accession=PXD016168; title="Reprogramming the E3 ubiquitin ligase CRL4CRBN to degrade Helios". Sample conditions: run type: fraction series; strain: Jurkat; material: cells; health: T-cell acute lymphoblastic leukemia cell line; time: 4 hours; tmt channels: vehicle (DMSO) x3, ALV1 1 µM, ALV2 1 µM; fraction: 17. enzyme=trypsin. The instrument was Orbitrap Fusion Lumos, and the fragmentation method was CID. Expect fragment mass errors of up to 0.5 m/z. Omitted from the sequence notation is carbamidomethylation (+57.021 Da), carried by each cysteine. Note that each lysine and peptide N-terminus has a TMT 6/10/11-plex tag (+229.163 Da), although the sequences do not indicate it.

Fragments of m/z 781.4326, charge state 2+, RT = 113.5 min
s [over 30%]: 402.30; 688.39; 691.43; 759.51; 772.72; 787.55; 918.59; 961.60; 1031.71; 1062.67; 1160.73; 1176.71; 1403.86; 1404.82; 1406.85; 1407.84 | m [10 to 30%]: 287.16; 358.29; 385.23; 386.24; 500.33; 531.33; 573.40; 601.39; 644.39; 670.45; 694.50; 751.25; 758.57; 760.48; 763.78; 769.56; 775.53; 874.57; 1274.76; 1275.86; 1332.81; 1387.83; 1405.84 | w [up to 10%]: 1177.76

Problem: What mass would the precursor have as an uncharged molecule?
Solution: Subtract 1.00728 from the m/z and multiply the result by 2: 1560.851 Da.

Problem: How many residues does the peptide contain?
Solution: 12 residues long.

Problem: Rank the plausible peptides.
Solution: GVNTSVMLENLR
Confidence: 0.99

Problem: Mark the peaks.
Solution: 287.16 is b1, 358.29 is a2, 385.23 is y3-NH3, 386.24 is b2, 402.30 is y3, 500.33 is b3, 531.33 is y4, 573.40 is a4, 601.39 is b4, 644.39 is y5, 670.45 is b5-H2O, 688.39 is b5, 769.56 is b6-H2O, 772.72 is prec-H2O^2, 775.53 is y6, 787.55 is b6, 874.57 is y7, 918.59 is b7, 961.60 is y8, 1031.71 is b8, 1062.67 is y9, 1160.73 is b9, 1176.71 is y10, 1177.76 is y10 M+1, 1274.76 is b10, 1387.83 is b11

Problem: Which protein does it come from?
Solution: Sperm-associated antigen 5 (SPAG5, Q96R06), residues 349 to 360.